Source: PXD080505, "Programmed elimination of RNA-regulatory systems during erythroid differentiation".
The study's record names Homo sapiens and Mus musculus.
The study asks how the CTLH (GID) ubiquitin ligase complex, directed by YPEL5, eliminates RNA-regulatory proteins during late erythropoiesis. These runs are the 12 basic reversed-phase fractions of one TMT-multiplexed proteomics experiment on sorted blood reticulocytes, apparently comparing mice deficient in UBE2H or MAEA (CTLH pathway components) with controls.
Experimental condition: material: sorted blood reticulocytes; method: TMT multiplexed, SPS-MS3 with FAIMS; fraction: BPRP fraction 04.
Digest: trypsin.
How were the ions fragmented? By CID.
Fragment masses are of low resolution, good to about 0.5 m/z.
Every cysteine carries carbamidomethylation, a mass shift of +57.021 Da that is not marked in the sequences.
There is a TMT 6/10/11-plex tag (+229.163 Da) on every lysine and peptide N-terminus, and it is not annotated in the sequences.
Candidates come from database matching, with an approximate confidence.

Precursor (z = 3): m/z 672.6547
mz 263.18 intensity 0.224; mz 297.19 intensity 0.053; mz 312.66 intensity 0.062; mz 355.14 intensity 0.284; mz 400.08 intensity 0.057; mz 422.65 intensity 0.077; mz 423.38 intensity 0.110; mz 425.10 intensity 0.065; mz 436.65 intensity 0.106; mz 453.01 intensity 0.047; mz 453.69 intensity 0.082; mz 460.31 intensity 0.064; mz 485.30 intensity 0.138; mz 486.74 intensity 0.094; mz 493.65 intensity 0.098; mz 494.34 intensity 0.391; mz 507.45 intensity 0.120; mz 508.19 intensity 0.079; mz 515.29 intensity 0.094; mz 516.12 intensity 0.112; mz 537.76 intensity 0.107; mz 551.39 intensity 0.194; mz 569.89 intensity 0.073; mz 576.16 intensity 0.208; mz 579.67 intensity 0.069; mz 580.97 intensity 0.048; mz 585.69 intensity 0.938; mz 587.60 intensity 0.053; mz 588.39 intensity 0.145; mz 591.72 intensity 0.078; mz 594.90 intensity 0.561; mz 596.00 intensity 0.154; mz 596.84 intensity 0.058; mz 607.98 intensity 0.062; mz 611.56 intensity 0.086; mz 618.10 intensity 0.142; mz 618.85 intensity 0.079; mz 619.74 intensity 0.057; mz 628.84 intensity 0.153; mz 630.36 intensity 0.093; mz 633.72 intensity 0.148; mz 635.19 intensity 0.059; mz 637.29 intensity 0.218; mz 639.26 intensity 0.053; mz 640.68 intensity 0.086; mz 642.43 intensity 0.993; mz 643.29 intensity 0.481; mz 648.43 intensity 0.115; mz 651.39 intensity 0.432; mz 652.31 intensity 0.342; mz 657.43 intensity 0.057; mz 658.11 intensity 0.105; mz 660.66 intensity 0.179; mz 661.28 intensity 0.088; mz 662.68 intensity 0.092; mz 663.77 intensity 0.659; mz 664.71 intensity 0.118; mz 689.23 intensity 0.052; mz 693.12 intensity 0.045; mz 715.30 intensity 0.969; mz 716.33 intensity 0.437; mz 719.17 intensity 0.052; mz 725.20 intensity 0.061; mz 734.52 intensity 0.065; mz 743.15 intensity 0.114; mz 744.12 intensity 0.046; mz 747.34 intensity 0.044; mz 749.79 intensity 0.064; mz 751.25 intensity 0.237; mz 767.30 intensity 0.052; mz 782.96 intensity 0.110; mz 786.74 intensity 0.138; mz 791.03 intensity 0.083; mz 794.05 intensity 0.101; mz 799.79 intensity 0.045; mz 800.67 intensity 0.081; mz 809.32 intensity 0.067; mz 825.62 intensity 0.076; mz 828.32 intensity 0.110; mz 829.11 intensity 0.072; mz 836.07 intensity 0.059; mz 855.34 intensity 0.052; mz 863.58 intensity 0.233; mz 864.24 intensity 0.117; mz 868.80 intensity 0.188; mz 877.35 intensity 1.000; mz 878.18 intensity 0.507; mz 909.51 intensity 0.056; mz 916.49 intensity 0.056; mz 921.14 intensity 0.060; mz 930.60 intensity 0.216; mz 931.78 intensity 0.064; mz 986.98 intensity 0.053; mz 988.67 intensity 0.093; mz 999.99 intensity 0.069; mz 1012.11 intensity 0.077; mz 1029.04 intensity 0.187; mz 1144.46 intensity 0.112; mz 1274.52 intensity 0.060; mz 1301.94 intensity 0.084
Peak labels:
ion	m/z
y(2)	263.18
b(5)^2+	355.14
b(6)^2+	436.65
b(7)^2+	494.34
b(3) or y(9)^2+	515.29
b(8)^2+	551.39
b(14)^3+ or b(9)-18^2+	585.69
b(9)^2+	594.90
y(5)	618.10
b(10)-18^2+	642.43
b(10)^2+	651.39
y(6)	715.30
y(6) isotope	716.33
y(13)^2+	751.25
y(7)	828.32
b(14)^2+	877.35
y(10)	1144.46
Top hit: LGDHGYDNSLPSMHPF
Confidence in the match: 99%
Could also be: nothing close
Modifications: only the fixed ones | Molecular formula: C87[13C]4H131N22[15N]O27S | Share of listed intensity explained: 44% | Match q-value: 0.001 | Observed mass: 2014.942 Da | Residues the ladder does not order: L1-D3, H4-G5, S12-H14, P15-F16